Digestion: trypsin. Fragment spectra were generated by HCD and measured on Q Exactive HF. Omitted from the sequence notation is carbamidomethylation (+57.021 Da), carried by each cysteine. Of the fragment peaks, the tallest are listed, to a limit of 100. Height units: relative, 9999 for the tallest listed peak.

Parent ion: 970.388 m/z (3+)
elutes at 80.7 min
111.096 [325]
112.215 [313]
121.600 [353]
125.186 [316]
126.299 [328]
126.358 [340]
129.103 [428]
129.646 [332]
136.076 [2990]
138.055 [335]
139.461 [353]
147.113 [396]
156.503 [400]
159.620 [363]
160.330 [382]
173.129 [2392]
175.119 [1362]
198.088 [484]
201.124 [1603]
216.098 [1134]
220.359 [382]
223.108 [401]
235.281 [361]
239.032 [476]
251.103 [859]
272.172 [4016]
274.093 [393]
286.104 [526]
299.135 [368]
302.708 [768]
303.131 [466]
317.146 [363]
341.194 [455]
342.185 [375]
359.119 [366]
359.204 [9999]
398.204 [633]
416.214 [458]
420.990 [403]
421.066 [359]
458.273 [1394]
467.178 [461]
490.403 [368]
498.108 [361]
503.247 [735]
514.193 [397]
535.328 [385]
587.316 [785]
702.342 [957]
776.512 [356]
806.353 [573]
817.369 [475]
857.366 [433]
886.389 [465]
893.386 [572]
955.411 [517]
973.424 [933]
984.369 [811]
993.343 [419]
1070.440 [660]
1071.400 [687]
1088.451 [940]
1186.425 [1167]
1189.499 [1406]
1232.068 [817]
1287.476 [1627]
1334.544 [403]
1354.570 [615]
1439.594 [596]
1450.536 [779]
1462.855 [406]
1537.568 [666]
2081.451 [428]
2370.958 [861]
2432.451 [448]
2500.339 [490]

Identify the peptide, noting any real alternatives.
#1 SISQSSTDSYSSAASYTDSS[Phospho]DDEVSPR: firm

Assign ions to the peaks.
136.076: immonium Y; 173.129: a2+; 175.119: y1+; 198.088: internal-SQ-H2O; 201.124: b2+; 216.098: internal-SQ; 223.108: internal-SY-CO; 251.103: internal-SY; 272.172: y2+; 303.131: internal-SQS; 317.146: internal-SSAA; 341.194: y3-H2O+; 359.204: y3+; 398.204: b4-H2O+; 416.214: b4+; 458.273: y4+; 467.178: internal-TDSY; 503.247: b5+; 587.316: y5+; 702.342: y6+; 806.353: b8+; 817.369: y7+; 886.389: y8-H3PO4+; 893.386: b9+; 973.424: y9-H3PO4+; 984.369: y8+; 1071.400: y9+; 1088.451: y10-H3PO4+; 1186.425: y10+; 1189.499: y11-H3PO4+; 1287.476: y11+; 1354.570: b14-H2O+; 1439.594: y13-H3PO4+; 1450.536: y12+; 1537.568: y13+

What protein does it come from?
S-adenosylhomocysteine hydrolase-like protein 1 (AHCYL1, O43865), residues 66 to 92.

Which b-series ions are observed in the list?
b2, b4, b5, b8 and b9.